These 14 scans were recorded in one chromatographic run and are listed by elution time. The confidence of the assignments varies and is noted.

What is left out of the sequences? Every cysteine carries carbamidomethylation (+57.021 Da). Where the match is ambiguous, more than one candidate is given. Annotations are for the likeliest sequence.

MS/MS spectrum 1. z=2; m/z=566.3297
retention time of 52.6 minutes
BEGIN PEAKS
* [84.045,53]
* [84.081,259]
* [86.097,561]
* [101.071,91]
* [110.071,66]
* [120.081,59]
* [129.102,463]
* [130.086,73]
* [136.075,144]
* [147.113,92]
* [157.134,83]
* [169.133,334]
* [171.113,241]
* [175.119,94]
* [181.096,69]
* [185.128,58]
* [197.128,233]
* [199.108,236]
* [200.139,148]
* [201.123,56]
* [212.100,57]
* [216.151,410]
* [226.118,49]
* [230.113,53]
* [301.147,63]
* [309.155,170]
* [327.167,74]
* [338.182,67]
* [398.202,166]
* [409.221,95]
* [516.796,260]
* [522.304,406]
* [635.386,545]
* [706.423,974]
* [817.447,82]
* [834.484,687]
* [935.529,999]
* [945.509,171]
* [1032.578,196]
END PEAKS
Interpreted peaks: 935.529 = y8 | 706.423 = y6 | 834.484 = y7 | 86.097 = imm. L/I | 635.386 = y5 | 522.304 = y4 | 169.133 = a2 | 516.796 = y9 2+ | 171.113 = internal-PT-CO | 199.108 = internal-PT | 197.128 = b2 | 1032.578 = y9 | 309.155 = internal-PTQ-H2O | 398.202 = internal-PTQA | 136.075 = imm. Y | 409.221 = y3 | 175.119 = y1 | 101.071 = imm. Q | 157.134 = internal-AI-CO | 327.167 = internal-PTQ | 181.096 = internal-PT-H2O | 338.182 = y2 | 185.128 = internal-AI | 230.113 = internal-TQ | 84.045 = imm. Q-NH3
Assignment: VPTQAILAYR
How sure: secure, 99%
Lower-ranked matches: nothing close
Bonds covered: 9 of 9

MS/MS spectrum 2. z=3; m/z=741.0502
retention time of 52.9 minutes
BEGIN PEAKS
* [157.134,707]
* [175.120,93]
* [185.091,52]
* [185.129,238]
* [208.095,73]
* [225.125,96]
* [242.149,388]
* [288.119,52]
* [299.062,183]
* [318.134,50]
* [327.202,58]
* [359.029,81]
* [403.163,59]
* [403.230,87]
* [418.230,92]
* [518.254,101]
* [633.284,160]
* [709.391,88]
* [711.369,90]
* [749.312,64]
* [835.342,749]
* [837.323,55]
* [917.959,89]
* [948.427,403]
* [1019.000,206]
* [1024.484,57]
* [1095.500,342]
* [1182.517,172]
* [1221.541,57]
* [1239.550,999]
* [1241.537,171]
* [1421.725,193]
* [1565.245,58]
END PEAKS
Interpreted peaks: 157.134 = a2 | 185.129 = b2 | 1019.000 = y19 2+ | 1421.725 = y13 | 418.230 = y4 | 711.369 = y13 2+ | 917.959 = y17 2+ | 709.391 = y6 | 327.202 = internal-PTK | 1024.484 = y9 | 288.119 = internal-TDA
Assignment: AITTDALNPTKAAEDYKAAEK
How sure: probable, 90%
Lower-ranked matches: nothing close
Bonds covered: 6 of 20

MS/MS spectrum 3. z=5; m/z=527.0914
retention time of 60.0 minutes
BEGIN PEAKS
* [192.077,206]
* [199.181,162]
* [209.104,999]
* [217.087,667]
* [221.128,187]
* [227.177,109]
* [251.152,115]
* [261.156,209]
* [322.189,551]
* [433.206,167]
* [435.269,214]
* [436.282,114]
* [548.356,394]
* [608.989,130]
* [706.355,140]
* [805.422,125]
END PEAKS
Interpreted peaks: 209.104 = b2 | 322.189 = b3 | 548.356 = b5 | 435.269 = b4 | 261.156 = y2 | 433.206 = y4 | 199.181 = internal-II-CO | 251.152 = internal-HI | 227.177 = internal-II
Assignment: AHIILPYHIKLDQLQEASKGDNK
How sure: probable, 90%
Lower-ranked matches: nothing close
Bonds covered: 6 of 22

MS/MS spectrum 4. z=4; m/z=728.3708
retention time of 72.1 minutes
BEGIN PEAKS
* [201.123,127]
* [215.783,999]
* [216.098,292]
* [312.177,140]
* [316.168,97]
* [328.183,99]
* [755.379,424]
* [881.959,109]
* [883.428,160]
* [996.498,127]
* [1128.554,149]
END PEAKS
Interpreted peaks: 755.379 = y6 | 883.428 = y7 | 1128.554 = y19 2+ | 312.177 = y2
Assignment: VVVDLEEAQTERPTISM[+15.9949]IQSQVEHR
How sure: uncertain, 60%
Lower-ranked matches: nothing close

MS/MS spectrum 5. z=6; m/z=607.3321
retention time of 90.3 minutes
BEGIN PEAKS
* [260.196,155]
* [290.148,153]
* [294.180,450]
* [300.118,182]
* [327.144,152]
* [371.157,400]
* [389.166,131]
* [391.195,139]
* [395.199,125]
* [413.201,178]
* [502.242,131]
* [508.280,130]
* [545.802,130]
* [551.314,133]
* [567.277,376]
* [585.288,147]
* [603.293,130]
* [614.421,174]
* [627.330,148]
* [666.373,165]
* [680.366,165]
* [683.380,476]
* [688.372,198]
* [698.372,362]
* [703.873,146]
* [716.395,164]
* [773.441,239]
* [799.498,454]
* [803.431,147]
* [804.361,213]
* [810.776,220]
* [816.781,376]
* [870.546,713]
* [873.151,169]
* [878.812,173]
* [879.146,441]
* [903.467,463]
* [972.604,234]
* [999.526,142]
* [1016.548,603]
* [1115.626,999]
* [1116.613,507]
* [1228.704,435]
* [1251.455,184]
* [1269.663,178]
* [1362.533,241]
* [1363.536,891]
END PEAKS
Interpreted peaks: 1115.626 = y9 | 1016.548 = y8 | 683.380 = y11 2+ | 903.467 = y7 | 294.180 = y2 | 879.146 = y23 3+ isotope | 1228.704 = y10 | 698.372 = b7-H2O | 773.441 = y20 3+ | 688.372 = y5 | 878.812 = y23 3+ | 716.395 = b7 | 290.148 = internal-AFA | 627.330 = b6-H2O | 803.431 = y14-NH3 2+ | 999.526 = y8-NH3 | 391.195 = internal-TAFA | 551.314 = y4 | 389.166 = internal-SETA
Assignment: TIISETAFAASTQESRPILTGVHLVLTNHKEFK
How sure: probable, 90%
Lower-ranked matches: nothing close
Bonds covered: 11 of 32

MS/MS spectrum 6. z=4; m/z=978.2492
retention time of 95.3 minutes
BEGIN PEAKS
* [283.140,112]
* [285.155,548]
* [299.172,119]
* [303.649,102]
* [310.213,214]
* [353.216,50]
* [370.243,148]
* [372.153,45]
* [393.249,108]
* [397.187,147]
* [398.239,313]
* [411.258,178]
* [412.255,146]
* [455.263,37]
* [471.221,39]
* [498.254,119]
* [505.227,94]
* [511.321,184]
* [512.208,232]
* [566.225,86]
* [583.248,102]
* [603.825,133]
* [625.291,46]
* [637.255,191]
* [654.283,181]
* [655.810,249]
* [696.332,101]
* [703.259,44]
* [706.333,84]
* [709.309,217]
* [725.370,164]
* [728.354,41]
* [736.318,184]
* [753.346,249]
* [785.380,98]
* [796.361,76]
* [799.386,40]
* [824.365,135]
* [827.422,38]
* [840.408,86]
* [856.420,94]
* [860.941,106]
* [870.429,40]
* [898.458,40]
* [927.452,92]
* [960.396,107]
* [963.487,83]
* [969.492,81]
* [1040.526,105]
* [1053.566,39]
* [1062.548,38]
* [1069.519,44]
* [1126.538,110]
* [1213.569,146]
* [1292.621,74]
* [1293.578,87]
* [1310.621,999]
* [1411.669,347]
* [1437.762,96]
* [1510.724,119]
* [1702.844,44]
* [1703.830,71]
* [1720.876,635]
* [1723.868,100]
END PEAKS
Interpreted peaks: 1310.621 = y12 | 1720.876 = y16 | 285.155 = b3 | 1411.669 = y13 | 398.239 = b4 | 655.810 = y12 2+ | 512.208 = internal-PNAND | 310.213 = internal-VPL | 511.321 = b5 | 411.258 = internal-PLVT | 725.370 = y6 | 370.243 = a4 | 412.255 = internal-NAIL | 1213.569 = y11 | 498.254 = y4 | 1510.724 = y14 | 299.172 = internal-NAI | 283.140 = internal-APN | 1126.538 = y10 | 860.941 = y16 2+ | 583.248 = internal-PNANDA | 1437.762 = b17 | 1293.578 = y12-NH3 | 840.408 = y7 | 706.333 = y13 2+ | 1292.621 = y12-H2O | 1703.830 = y16-NH3 | 372.153 = internal-ANDA | 1069.519 = y9 | 471.221 = internal-QDNL
Assignment: VNAILGPATSGATAAAAPNANDAAVPLVTPSGTQDNLTYSK
How sure: probable, 90%
Lower-ranked matches: nothing close
Bonds covered: 14 of 40

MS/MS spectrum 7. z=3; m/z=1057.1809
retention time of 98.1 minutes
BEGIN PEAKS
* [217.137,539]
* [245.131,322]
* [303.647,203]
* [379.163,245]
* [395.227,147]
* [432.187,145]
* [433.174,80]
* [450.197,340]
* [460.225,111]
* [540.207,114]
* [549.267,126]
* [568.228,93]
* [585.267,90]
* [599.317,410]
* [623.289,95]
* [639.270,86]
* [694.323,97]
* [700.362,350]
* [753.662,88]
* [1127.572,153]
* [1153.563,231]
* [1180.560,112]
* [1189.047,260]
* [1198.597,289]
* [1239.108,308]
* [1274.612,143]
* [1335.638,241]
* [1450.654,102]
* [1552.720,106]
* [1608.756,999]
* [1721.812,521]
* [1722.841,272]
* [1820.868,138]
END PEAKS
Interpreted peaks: 1608.756 = y15 | 217.137 = a2 | 599.317 = y5 | 700.362 = y6 | 450.197 = internal-SQYA | 245.131 = b2 | 1198.597 = y11 | 1153.563 = y23 2+ | 1127.572 = y10 | 395.227 = y3 | 1180.560 = y24-NH3 2+ | 460.225 = b4 | 694.323 = b6 | 623.289 = b5
Assignment: MISQYAVAGENGGAVIGTDHAAENITGFFTK
How sure: probable, 90%
Lower-ranked matches: nothing close
Bonds covered: 11 of 30

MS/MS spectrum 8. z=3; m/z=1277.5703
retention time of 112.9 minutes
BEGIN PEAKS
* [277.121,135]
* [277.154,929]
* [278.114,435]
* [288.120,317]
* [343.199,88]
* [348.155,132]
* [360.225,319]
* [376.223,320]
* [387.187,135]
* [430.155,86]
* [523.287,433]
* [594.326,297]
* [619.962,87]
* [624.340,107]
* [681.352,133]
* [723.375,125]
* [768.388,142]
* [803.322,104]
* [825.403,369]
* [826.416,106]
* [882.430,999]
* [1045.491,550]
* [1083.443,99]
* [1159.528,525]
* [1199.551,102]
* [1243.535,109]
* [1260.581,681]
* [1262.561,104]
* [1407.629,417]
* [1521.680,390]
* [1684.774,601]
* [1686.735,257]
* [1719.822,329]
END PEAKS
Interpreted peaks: none
Assignment: no confident match
Several fragments fit a peptide of similar m/z: YLVFEASTGTENYQGEDQIYNFTNYGGSSAYNVK, charge 3, m/z 1277.24; its peaks: 277.154 = b2 | 360.225 = y3 | 376.223 = b3 | 523.287 = b4 | 594.326 = y5 | 681.352 = y6 | 723.375 = b6 | 768.388 = y7 | 882.430 = y9 | 1045.491 = y10 | 1260.581 = y12

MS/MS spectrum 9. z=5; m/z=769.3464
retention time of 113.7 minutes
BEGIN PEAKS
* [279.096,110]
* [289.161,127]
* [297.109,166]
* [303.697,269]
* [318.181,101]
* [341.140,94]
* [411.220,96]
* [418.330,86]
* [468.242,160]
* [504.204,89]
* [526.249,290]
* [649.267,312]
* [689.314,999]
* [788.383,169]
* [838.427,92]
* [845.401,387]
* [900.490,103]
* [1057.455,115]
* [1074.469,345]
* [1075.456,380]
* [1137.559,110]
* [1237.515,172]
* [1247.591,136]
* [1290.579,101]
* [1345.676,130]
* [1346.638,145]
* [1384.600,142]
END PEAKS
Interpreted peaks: 689.314 = y5 | 845.401 = y7 | 1074.469 = y9 | 526.249 = y4 | 1237.515 = y10 | 788.383 = y6 | 468.242 = b5-H2O | 1384.600 = y11 | 1345.676 = b13 | 1057.455 = y9-NH3 | 279.096 = internal-YD | 318.181 = internal-FLG | 411.220 = y3
Assignment: AIETAGYKPGEEVFLGFDCASSEFYDNGVYDYTK
How sure: probable, 90%
Lower-ranked matches: nothing close
Bonds covered: 9 of 33

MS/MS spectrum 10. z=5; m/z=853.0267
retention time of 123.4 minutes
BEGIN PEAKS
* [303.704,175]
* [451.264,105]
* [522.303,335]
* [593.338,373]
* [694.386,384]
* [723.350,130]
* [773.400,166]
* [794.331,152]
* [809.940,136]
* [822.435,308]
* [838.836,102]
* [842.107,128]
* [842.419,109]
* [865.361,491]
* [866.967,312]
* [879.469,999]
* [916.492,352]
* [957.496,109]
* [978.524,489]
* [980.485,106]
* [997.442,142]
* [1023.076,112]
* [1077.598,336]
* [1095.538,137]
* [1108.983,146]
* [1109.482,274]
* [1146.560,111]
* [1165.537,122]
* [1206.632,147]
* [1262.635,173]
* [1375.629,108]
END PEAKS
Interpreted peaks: none
Assignment: no confident match

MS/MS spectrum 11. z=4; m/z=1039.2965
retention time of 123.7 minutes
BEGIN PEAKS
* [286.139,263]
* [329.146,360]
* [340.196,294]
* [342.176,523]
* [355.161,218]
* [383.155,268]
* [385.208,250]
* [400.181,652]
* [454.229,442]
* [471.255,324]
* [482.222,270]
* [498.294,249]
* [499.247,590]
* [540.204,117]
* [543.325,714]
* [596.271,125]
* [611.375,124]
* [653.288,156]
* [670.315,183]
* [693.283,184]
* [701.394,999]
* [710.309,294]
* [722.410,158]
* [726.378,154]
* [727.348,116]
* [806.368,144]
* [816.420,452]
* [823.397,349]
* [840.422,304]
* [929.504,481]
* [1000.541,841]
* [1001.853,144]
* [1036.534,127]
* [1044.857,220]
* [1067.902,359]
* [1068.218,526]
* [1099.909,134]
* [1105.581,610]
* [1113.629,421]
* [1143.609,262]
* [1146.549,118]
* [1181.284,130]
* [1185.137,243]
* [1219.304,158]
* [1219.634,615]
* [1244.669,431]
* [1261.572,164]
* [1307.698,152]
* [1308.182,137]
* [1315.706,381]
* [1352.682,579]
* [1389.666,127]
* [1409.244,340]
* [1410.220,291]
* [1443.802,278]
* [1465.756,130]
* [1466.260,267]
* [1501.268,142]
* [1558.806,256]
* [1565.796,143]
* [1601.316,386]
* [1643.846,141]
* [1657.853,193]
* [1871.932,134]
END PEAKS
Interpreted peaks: none
Assignment: no peptide assigned

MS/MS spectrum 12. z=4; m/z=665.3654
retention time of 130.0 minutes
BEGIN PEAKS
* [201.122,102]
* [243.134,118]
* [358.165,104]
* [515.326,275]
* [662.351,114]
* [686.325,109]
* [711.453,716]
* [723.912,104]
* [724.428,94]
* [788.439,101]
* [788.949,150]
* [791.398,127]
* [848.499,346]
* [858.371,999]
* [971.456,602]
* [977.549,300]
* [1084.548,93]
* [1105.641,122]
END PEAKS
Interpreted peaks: none
Assignment: unidentified
Several fragments fit a peptide of similar m/z: GDDRIWDILEEVIKEHPVLLNR, charge 4, m/z 665.61; its peaks: 515.326 = y4 | 711.453 = y6 | 858.371 = b7 | 971.456 = b8 | 977.549 = y8 | 1084.548 = b9 | 1105.641 = y9

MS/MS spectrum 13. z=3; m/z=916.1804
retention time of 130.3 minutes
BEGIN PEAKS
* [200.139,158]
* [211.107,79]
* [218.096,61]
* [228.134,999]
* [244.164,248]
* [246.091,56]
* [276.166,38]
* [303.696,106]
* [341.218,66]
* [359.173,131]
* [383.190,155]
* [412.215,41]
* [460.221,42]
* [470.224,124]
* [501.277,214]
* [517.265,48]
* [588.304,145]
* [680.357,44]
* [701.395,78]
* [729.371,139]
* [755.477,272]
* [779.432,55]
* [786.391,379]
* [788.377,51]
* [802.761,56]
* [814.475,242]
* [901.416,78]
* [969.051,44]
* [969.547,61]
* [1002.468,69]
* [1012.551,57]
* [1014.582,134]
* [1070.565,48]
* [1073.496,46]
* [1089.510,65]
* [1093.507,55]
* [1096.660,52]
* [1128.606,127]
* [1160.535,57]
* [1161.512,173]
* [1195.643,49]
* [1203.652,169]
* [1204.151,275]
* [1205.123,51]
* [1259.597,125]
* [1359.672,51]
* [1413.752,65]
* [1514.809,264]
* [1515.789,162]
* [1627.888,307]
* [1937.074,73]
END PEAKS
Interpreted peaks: 228.134 = b2 | 1627.888 = y14 | 1204.151 = y22 2+ isotope | 755.477 = y6 | 1514.809 = y13 | 244.164 = y2 | 1203.652 = y22 2+ | 200.139 = a2 | 383.190 = internal-PGID | 470.224 = internal-PGIDS | 211.107 = b2-NH3 | 1937.074 = y17 | 341.218 = b3 | 1413.752 = y12 | 969.547 = y17 2+ isotope | 1012.551 = y18 2+ | 1096.660 = y9 | 1195.643 = b22 2+ | 969.051 = y17 2+
Assignment: INIPGIDSPLVLTSDDILDLREIPK
How sure: probable, 90%
Lower-ranked matches: nothing close
Bonds covered: 11 of 24
Likely co-fragmented peptide: NMITGAAQMDGAILVVASTDGPMPQTR, charge 3, m/z 915.78; its peaks: 246.091 = b2 | 276.166 = y2 | 359.173 = b3 | 460.221 = b4 | 501.277 = y4 | 729.371 = y6 | 786.391 = y7 | 901.416 = y8 | 1002.468 = y9 | 1160.535 = y11 | 1259.597 = y12

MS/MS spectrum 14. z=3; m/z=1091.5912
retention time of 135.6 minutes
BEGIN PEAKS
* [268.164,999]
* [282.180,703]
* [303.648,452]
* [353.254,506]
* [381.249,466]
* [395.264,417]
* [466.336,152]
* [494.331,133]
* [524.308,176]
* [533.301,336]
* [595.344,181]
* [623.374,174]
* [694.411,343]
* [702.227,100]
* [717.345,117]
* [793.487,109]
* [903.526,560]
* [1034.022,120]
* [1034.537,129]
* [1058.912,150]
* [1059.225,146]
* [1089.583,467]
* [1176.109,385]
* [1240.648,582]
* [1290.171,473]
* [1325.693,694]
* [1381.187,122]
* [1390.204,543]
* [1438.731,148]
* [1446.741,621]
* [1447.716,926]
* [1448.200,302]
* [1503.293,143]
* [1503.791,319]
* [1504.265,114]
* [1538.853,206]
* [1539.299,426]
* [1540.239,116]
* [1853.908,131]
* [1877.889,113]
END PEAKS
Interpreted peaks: 268.164 = b3 | 282.180 = internal-PAI | 1325.693 = y25 2+ | 1446.741 = y27 2+ | 1240.648 = y23 2+ | 903.526 = y8 | 1390.204 = y26 2+ | 353.254 = a4 | 1290.171 = y24 2+ | 1089.583 = y10 | 381.249 = b4 | 395.264 = internal-PAIL | 1176.109 = y22 2+ | 694.411 = b7 | 533.301 = y5 | 1503.791 = y28 2+ isotope | 595.344 = internal-PAILEA | 524.308 = internal-PAILE | 623.374 = b6 | 466.336 = a5 | 1438.731 = y13 | 1503.293 = y28 2+ | 494.331 = b5 | 1381.187 = y26-H2O 2+ | 793.487 = b8
Assignment: VPAILEAVESVVGRPAFVSFDADKLEGSLTR
How sure: probable, 90%
Lower-ranked matches: nothing close
Bonds covered: 11 of 30

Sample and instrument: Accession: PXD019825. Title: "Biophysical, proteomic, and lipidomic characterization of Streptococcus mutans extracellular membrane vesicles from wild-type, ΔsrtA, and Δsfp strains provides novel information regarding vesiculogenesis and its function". The sample was obtained from Streptococcus mutans serotype C. Experimental condition: material: cytoplasmic membrane; medium: Terleckyj defined medium; genotype: sfp deletion. The proteins had been digested by trypsin. Instrument = Q Exactive HF.